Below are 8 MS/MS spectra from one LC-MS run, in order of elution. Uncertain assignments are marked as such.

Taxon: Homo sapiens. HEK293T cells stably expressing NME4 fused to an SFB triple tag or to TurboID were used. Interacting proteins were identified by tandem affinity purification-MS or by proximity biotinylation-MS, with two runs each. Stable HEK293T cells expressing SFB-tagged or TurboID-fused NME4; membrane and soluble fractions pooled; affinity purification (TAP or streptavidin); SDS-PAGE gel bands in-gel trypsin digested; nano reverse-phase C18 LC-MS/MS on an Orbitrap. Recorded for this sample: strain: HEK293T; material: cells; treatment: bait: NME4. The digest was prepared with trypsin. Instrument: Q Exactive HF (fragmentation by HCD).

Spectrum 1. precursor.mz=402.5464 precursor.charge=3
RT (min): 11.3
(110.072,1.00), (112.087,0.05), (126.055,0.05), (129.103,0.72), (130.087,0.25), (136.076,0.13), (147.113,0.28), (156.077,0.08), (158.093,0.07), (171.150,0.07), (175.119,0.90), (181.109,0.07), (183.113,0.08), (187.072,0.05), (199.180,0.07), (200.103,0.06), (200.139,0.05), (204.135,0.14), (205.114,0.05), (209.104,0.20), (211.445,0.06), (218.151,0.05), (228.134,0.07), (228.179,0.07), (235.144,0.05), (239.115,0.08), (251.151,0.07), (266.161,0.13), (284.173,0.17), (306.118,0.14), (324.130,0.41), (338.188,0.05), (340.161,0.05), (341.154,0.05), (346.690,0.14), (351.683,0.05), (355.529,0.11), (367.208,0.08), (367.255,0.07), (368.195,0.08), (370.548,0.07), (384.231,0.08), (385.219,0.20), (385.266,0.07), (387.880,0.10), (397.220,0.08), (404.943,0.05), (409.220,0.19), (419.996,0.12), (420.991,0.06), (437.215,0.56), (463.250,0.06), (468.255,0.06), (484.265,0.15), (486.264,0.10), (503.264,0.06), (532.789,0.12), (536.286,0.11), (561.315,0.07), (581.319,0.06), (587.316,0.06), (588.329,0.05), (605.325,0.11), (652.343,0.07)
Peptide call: HADIVT(-18.01)TTTHK
Chance of being right: 80%
Alternative assignments: something unlisted 20%
Interpreted peaks:
(110.072,1.00) [immonium H], (112.087,0.05) [?], (126.055,0.05) [?], (129.103,0.72) [y1-H2O], (130.087,0.25) [y1-NH3], (136.076,0.13) [?], (147.113,0.28) [y1], (156.077,0.08) [?], (158.093,0.07) [?], (171.150,0.07) [?], (175.119,0.90) [?], (181.109,0.07) [a2], (183.113,0.08) [int. VT(-18.01)], (187.072,0.05) [int. AD], (199.180,0.07) [?], (200.103,0.06) [?], (200.139,0.05) [?], (204.135,0.14) [?], (205.114,0.05) [?], (209.104,0.20) [b2], (211.445,0.06) [?], (218.151,0.05) [?], (228.134,0.07) [?], (228.179,0.07) [?], (235.144,0.05) [?], (239.115,0.08) [int. TH], (251.151,0.07) [?], (266.161,0.13) [y2-H2O], (284.173,0.17) [y2], (306.118,0.14) [b3-H2O], (324.130,0.41) [b3], (338.188,0.05) [?], (340.161,0.05) [int. TTH], (341.154,0.05) [?], (346.690,0.14) [?], (351.683,0.05) [b7-H2O^2], (355.529,0.11) [?], (367.208,0.08) [y3-H2O], (367.255,0.07) [?], (368.195,0.08) [y3-NH3], (370.548,0.07) [?], (384.231,0.08) [?], (385.219,0.20) [y3], (385.266,0.07) [?], (387.880,0.10) [?], (397.220,0.08) [?], (404.943,0.05) [?], (409.220,0.19) [a4], (419.996,0.12) [?], (420.991,0.06) [?], (437.215,0.56) [b4], (463.250,0.06) [?], (468.255,0.06) [y4-H2O], (484.265,0.15) [?], (486.264,0.10) [y4], (503.264,0.06) [?], (532.789,0.12) [?], (536.286,0.11) [b5], (561.315,0.07) [?], (581.319,0.06) [?], (587.316,0.06) [y5], (588.329,0.05) [?], (605.325,0.11) [?], (652.343,0.07) [y6-H2O]

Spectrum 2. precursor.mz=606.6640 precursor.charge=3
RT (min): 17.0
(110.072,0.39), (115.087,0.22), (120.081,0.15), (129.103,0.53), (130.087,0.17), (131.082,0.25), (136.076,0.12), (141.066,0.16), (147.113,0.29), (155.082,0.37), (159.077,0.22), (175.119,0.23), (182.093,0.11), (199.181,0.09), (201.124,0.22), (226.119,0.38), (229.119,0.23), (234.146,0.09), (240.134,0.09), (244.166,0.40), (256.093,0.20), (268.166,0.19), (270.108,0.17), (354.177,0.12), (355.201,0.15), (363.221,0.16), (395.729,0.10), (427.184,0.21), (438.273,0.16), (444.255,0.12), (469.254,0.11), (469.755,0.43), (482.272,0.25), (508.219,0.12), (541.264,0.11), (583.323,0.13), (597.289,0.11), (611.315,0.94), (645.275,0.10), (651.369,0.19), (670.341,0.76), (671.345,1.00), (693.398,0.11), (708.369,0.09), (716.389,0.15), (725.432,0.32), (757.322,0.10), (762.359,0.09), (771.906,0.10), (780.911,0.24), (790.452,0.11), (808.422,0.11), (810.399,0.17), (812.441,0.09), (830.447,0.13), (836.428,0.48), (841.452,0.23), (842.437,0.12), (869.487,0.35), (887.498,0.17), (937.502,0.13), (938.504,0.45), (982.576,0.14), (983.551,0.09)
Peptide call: (+26.02)-RGELEPQLGSPQQKPK
Chance of being right: 60%
Alternative assignments: something unlisted 40%
Interpreted peaks:
(110.072,0.39) [?], (115.087,0.22) [?], (120.081,0.15) [?], (129.103,0.53) [y1-H2O], (130.087,0.17) [y1-NH3], (131.082,0.25) [?], (136.076,0.12) [?], (141.066,0.16) [?], (147.113,0.29) [y1], (155.082,0.37) [?], (159.077,0.22) [?], (175.119,0.23) [?], (182.093,0.11) [?], (199.181,0.09) [?], (201.124,0.22) [?], (226.119,0.38) [?], (229.119,0.23) [?], (234.146,0.09) [?], (240.134,0.09) [?], (244.166,0.40) [y2], (256.093,0.20) [?], (268.166,0.19) [?], (270.108,0.17) [?], (354.177,0.12) [int. PQQ], (355.201,0.15) [int. LGSP], (363.221,0.16) [y6^2], (395.729,0.10) [?], (427.184,0.21) [?], (438.273,0.16) [?], (444.255,0.12) [?], (469.254,0.11) [?], (469.755,0.43) [?], (482.272,0.25) [b4], (508.219,0.12) [?], (541.264,0.11) [?], (583.323,0.13) [a5], (597.289,0.11) [?], (611.315,0.94) [b5], (645.275,0.10) [?], (651.369,0.19) [?], (670.341,0.76) [?], (671.345,1.00) [?], (693.398,0.11) [?], (708.369,0.09) [b6], (716.389,0.15) [?], (725.432,0.32) [y6], (757.322,0.10) [?], (762.359,0.09) [?], (771.906,0.10) [?], (780.911,0.24) [?], (790.452,0.11) [?], (808.422,0.11) [?], (810.399,0.17) [?], (812.441,0.09) [?], (830.447,0.13) [?], (836.428,0.48) [b7], (841.452,0.23) [?], (842.437,0.12) [?], (869.487,0.35) [y8], (887.498,0.17) [?], (937.502,0.13) [?], (938.504,0.45) [?], (982.576,0.14) [y9], (983.551,0.09) [?]

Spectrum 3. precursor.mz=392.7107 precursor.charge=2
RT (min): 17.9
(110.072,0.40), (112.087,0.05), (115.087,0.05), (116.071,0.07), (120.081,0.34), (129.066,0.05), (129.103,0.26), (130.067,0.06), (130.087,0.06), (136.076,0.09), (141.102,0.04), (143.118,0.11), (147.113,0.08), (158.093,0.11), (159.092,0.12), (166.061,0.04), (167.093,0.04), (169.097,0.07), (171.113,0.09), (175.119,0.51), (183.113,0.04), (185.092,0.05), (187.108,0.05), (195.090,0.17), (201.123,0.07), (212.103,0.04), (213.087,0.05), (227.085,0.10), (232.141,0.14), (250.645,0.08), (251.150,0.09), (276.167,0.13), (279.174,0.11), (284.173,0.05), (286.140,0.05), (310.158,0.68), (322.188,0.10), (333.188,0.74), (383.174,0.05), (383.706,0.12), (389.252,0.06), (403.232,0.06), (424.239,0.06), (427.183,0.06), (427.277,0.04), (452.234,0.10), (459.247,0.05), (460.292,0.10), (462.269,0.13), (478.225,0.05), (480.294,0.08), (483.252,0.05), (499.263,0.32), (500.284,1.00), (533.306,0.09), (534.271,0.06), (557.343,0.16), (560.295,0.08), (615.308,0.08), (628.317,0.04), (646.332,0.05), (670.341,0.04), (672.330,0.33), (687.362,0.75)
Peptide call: no peptide assigned

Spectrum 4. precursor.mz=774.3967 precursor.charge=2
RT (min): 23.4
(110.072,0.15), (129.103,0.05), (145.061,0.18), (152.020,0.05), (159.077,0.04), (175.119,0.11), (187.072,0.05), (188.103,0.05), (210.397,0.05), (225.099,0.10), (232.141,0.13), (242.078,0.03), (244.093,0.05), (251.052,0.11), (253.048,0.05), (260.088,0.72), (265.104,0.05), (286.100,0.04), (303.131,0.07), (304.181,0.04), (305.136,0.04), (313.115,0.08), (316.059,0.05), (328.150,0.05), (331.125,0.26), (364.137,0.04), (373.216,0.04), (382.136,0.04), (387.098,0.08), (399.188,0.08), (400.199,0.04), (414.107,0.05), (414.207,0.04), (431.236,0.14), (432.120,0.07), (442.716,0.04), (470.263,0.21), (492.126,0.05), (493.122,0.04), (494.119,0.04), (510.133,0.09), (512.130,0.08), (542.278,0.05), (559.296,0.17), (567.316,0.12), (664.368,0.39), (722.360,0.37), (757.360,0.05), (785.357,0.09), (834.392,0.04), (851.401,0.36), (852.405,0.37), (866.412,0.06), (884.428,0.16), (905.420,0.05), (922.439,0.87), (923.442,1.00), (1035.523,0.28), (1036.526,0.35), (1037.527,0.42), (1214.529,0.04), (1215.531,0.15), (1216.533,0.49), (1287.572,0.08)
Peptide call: HSQN(+0.98)GFIVPPPPEK
Chance of being right: 55%
Alternative assignments: something unlisted 45%
Interpreted peaks:
(110.072,0.15) [immonium H], (129.103,0.05) [y1-H2O], (145.061,0.18) [?], (152.020,0.05) [?], (159.077,0.04) [?], (175.119,0.11) [?], (187.072,0.05) [?], (188.103,0.05) [?], (210.397,0.05) [?], (225.099,0.10) [b2], (232.141,0.13) [?], (242.078,0.03) [?], (244.093,0.05) [?], (251.052,0.11) [?], (253.048,0.05) [?], (260.088,0.72) [?], (265.104,0.05) [?], (286.100,0.04) [?], (303.131,0.07) [?], (304.181,0.04) [?], (305.136,0.04) [?], (313.115,0.08) [?], (316.059,0.05) [?], (328.150,0.05) [?], (331.125,0.26) [?], (364.137,0.04) [?], (373.216,0.04) [y7-H2O^2], (382.136,0.04) [?], (387.098,0.08) [?], (399.188,0.08) [?], (400.199,0.04) [?], (414.107,0.05) [?], (414.207,0.04) [?], (431.236,0.14) [?], (432.120,0.07) [?], (442.716,0.04) [b8^2], (470.263,0.21) [y4], (492.126,0.05) [?], (493.122,0.04) [?], (494.119,0.04) [?], (510.133,0.09) [?], (512.130,0.08) [?], (542.278,0.05) [?], (559.296,0.17) [?], (567.316,0.12) [y5], (664.368,0.39) [y6], (722.360,0.37) [?], (757.360,0.05) [a7], (785.357,0.09) [b7], (834.392,0.04) [?], (851.401,0.36) [?], (852.405,0.37) [?], (866.412,0.06) [b8-H2O], (884.428,0.16) [b8], (905.420,0.05) [?], (922.439,0.87) [?], (923.442,1.00) [?], (1035.523,0.28) [?], (1036.526,0.35) [?], (1037.527,0.42) [?], (1214.529,0.04) [?], (1215.531,0.15) [?], (1216.533,0.49) [?], (1287.572,0.08) [?]

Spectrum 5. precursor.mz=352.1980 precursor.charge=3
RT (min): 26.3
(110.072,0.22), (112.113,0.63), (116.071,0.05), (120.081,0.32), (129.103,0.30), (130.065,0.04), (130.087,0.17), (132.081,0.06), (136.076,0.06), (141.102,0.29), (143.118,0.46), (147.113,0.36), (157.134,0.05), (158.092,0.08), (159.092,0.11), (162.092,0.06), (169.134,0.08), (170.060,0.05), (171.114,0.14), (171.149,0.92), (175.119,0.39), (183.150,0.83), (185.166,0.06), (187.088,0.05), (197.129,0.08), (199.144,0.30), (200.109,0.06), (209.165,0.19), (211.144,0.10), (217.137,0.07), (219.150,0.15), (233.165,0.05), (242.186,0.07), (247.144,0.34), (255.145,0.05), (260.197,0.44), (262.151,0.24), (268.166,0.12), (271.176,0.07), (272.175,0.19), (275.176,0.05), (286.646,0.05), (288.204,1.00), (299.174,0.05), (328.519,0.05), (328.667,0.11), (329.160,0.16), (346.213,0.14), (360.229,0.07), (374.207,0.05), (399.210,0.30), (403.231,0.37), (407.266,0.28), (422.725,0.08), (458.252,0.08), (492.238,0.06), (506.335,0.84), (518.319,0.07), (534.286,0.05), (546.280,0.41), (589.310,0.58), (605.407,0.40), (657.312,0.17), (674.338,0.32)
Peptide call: (+26.02)-ALGLQFHSR
Chance of being right: 80%
Alternative assignments: something unlisted 20%
Interpreted peaks:
(110.072,0.22) [immonium H], (112.113,0.63) [?], (116.071,0.05) [?], (120.081,0.32) [immonium F], (129.103,0.30) [?], (130.065,0.04) [?], (130.087,0.17) [?], (132.081,0.06) [?], (136.076,0.06) [?], (141.102,0.29) [?], (143.118,0.46) [?], (147.113,0.36) [?], (157.134,0.05) [?], (158.092,0.08) [y1-NH3], (159.092,0.11) [?], (162.092,0.06) [?], (169.134,0.08) [?], (170.060,0.05) [?], (171.114,0.14) [?], (171.149,0.92) [?], (175.119,0.39) [y1], (183.150,0.83) [a2], (185.166,0.06) [?], (187.088,0.05) [?], (197.129,0.08) [?], (199.144,0.30) [?], (200.109,0.06) [y3^2], (209.165,0.19) [?], (211.144,0.10) [b2], (217.137,0.07) [?], (219.150,0.15) [?], (233.165,0.05) [?], (242.186,0.07) [?], (247.144,0.34) [?], (255.145,0.05) [?], (260.197,0.44) [?], (262.151,0.24) [y2], (268.166,0.12) [b3], (271.176,0.07) [?], (272.175,0.19) [?], (275.176,0.05) [?], (286.646,0.05) [?], (288.204,1.00) [?], (299.174,0.05) [?], (328.519,0.05) [?], (328.667,0.11) [y5-H2O^2], (329.160,0.16) [y5-NH3^2], (346.213,0.14) [?], (360.229,0.07) [?], (374.207,0.05) [?], (399.210,0.30) [y3], (403.231,0.37) [?], (407.266,0.28) [?], (422.725,0.08) [y7^2], (458.252,0.08) [?], (492.238,0.06) [?], (506.335,0.84) [?], (518.319,0.07) [?], (534.286,0.05) [?], (546.280,0.41) [y4], (589.310,0.58) [?], (605.407,0.40) [?], (657.312,0.17) [y5-NH3], (674.338,0.32) [y5]

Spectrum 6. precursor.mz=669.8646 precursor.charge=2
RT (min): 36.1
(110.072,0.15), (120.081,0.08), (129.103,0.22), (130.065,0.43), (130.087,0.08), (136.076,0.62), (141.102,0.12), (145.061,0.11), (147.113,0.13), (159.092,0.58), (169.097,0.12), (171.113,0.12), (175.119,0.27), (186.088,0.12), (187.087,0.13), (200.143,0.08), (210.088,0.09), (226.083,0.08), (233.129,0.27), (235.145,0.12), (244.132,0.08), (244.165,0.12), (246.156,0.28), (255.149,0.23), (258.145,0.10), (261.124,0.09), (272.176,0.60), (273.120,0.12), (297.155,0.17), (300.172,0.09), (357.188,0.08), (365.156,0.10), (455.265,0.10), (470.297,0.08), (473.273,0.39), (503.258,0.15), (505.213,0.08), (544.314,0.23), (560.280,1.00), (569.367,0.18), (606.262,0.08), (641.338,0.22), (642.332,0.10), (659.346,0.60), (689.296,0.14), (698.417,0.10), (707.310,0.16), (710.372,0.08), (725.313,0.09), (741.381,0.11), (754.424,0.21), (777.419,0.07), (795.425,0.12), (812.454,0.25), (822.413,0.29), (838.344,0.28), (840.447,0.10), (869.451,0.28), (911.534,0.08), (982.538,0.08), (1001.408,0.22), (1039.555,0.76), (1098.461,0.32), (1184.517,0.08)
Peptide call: WIGLDLSN(-17.03)GKPR
Chance of being right: 65%
Alternative assignments: something unlisted 35%
Interpreted peaks:
(110.072,0.15) [?], (120.081,0.08) [?], (129.103,0.22) [?], (130.065,0.43) [?], (130.087,0.08) [?], (136.076,0.62) [?], (141.102,0.12) [?], (145.061,0.11) [?], (147.113,0.13) [?], (159.092,0.58) [immonium W], (169.097,0.12) [?], (171.113,0.12) [?], (175.119,0.27) [y1], (186.088,0.12) [?], (187.087,0.13) [?], (200.143,0.08) [?], (210.088,0.09) [?], (226.083,0.08) [?], (233.129,0.27) [?], (235.145,0.12) [?], (244.132,0.08) [?], (244.165,0.12) [?], (246.156,0.28) [?], (255.149,0.23) [y2-NH3], (258.145,0.10) [?], (261.124,0.09) [?], (272.176,0.60) [y2], (273.120,0.12) [?], (297.155,0.17) [?], (300.172,0.09) [b2], (357.188,0.08) [?], (365.156,0.10) [?], (455.265,0.10) [?], (470.297,0.08) [?], (473.273,0.39) [?], (503.258,0.15) [?], (505.213,0.08) [?], (544.314,0.23) [?], (560.280,1.00) [?], (569.367,0.18) [?], (606.262,0.08) [?], (641.338,0.22) [y6], (642.332,0.10) [?], (659.346,0.60) [?], (689.296,0.14) [?], (698.417,0.10) [?], (707.310,0.16) [?], (710.372,0.08) [?], (725.313,0.09) [?], (741.381,0.11) [?], (754.424,0.21) [y7], (777.419,0.07) [?], (795.425,0.12) [?], (812.454,0.25) [?], (822.413,0.29) [?], (838.344,0.28) [?], (840.447,0.10) [?], (869.451,0.28) [y8], (911.534,0.08) [?], (982.538,0.08) [y9], (1001.408,0.22) [?], (1039.555,0.76) [y10], (1098.461,0.32) [?], (1184.517,0.08) [?]

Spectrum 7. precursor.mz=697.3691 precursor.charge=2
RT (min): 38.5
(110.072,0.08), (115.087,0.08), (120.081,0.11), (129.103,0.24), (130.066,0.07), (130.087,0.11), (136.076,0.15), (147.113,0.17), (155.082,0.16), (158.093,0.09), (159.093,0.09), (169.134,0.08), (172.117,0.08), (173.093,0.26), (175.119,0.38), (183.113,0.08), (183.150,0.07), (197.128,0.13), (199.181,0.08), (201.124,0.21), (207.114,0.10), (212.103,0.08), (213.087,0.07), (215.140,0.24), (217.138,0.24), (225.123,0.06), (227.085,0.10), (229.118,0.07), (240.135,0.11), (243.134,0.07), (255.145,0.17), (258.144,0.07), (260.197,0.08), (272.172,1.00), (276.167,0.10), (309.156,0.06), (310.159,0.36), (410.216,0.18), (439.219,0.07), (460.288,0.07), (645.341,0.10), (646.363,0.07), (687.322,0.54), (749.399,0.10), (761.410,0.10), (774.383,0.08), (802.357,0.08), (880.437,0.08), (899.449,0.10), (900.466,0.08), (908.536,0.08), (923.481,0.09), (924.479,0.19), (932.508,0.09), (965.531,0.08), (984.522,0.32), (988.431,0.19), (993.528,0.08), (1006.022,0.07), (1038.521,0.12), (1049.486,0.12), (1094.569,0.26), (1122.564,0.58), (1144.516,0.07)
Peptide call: VN(-17.03)GRPLEMIEPR
Chance of being right: 70%
Alternative assignments: something unlisted 30%
Interpreted peaks:
(110.072,0.08) [?], (115.087,0.08) [?], (120.081,0.11) [?], (129.103,0.24) [?], (130.066,0.07) [?], (130.087,0.11) [?], (136.076,0.15) [?], (147.113,0.17) [?], (155.082,0.16) [?], (158.093,0.09) [y1-NH3], (159.093,0.09) [?], (169.134,0.08) [?], (172.117,0.08) [?], (173.093,0.26) [?], (175.119,0.38) [y1], (183.113,0.08) [?], (183.150,0.07) [?], (197.128,0.13) [?], (199.181,0.08) [?], (201.124,0.21) [?], (207.114,0.10) [?], (212.103,0.08) [?], (213.087,0.07) [?], (215.140,0.24) [?], (217.138,0.24) [?], (225.123,0.06) [?], (227.085,0.10) [?], (229.118,0.07) [?], (240.135,0.11) [?], (243.134,0.07) [?], (255.145,0.17) [y2-NH3], (258.144,0.07) [?], (260.197,0.08) [?], (272.172,1.00) [y2], (276.167,0.10) [?], (309.156,0.06) [?], (310.159,0.36) [?], (410.216,0.18) [b4], (439.219,0.07) [?], (460.288,0.07) [?], (645.341,0.10) [y5], (646.363,0.07) [?], (687.322,0.54) [?], (749.399,0.10) [b7], (761.410,0.10) [?], (774.383,0.08) [y6], (802.357,0.08) [?], (880.437,0.08) [b8], (899.449,0.10) [?], (900.466,0.08) [?], (908.536,0.08) [?], (923.481,0.09) [?], (924.479,0.19) [?], (932.508,0.09) [?], (965.531,0.08) [a9], (984.522,0.32) [y8], (988.431,0.19) [?], (993.528,0.08) [b9], (1006.022,0.07) [?], (1038.521,0.12) [?], (1049.486,0.12) [?], (1094.569,0.26) [a10], (1122.564,0.58) [b10], (1144.516,0.07) [?]

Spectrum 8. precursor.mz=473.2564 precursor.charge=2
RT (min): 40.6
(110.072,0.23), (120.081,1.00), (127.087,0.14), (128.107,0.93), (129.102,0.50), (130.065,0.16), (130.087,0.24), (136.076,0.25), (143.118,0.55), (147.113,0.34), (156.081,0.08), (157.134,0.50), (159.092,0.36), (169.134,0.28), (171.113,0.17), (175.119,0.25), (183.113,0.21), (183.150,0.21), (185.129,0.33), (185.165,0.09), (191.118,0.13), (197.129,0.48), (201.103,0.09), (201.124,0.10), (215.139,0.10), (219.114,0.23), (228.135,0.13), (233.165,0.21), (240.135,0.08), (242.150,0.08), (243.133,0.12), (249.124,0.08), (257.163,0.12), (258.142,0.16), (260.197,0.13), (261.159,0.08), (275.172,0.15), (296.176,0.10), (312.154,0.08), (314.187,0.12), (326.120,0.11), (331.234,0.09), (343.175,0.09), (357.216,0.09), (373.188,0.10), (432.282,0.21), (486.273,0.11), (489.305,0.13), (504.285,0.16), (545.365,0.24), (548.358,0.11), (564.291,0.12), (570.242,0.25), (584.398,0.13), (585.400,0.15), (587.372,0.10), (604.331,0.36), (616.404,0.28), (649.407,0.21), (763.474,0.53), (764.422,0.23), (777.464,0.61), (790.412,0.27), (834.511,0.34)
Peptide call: (+42.01)-IWDTLQK
Chance of being right: 75%
Alternative assignments: something unlisted 25%
Interpreted peaks:
(110.072,0.23) [?], (120.081,1.00) [?], (127.087,0.14) [?], (128.107,0.93) [a1], (129.102,0.50) [y1-H2O], (130.065,0.16) [?], (130.087,0.24) [y1-NH3], (136.076,0.25) [?], (143.118,0.55) [?], (147.113,0.34) [y1], (156.081,0.08) [?], (157.134,0.50) [?], (159.092,0.36) [immonium W], (169.134,0.28) [?], (171.113,0.17) [?], (175.119,0.25) [?], (183.113,0.21) [?], (183.150,0.21) [?], (185.129,0.33) [?], (185.165,0.09) [?], (191.118,0.13) [?], (197.129,0.48) [?], (201.103,0.09) [?], (201.124,0.10) [?], (215.139,0.10) [?], (219.114,0.23) [?], (228.135,0.13) [?], (233.165,0.21) [?], (240.135,0.08) [?], (242.150,0.08) [?], (243.133,0.12) [?], (249.124,0.08) [?], (257.163,0.12) [y2-H2O], (258.142,0.16) [?], (260.197,0.13) [?], (261.159,0.08) [?], (275.172,0.15) [y2], (296.176,0.10) [?], (312.154,0.08) [?], (314.187,0.12) [a2], (326.120,0.11) [?], (331.234,0.09) [?], (343.175,0.09) [?], (357.216,0.09) [?], (373.188,0.10) [?], (432.282,0.21) [?], (486.273,0.11) [?], (489.305,0.13) [y4], (504.285,0.16) [?], (545.365,0.24) [?], (548.358,0.11) [?], (564.291,0.12) [?], (570.242,0.25) [?], (584.398,0.13) [?], (585.400,0.15) [?], (587.372,0.10) [?], (604.331,0.36) [y5], (616.404,0.28) [?], (649.407,0.21) [?], (763.474,0.53) [?], (764.422,0.23) [?], (777.464,0.61) [?], (790.412,0.27) [y6], (834.511,0.34) [?]